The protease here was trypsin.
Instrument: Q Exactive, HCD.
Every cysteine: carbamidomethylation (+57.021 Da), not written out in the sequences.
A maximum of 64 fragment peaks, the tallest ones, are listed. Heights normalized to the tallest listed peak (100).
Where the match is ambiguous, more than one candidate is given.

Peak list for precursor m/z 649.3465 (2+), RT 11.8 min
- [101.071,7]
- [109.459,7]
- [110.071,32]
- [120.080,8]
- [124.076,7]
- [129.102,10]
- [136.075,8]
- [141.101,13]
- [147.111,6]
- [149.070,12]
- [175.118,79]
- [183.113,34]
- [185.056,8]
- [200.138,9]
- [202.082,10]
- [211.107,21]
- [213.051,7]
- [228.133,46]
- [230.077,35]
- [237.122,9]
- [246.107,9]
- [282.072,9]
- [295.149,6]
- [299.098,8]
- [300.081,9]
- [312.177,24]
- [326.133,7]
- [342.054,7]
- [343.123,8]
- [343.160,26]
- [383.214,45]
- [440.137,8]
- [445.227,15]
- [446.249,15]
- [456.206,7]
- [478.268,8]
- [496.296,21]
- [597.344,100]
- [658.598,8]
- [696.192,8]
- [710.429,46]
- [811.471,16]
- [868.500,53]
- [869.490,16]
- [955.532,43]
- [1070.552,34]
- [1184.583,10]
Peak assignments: y5 597.344, y1 175.118, y8 868.500, y6 710.429, b2 228.133, y3 383.214, y9 955.532, int. ND 230.077, y10 1070.552, immonium H 110.071, b3 343.160, y2 312.177, y4 496.296, b2-17 211.107, y7 811.471, int. ND-28 202.082, y11 1184.583, int. SGT 246.107, a2 200.138, y9^2+ 478.268, b3-17 326.133, y2-17 295.149
Potential peptides:
1. INDSGTITLAHR: 0.99
PTMs: none
Chemical formula: C54H92N18O19
Theoretical neutral mass: 1296.6786 Da
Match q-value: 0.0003
Residues the ladder does not order: none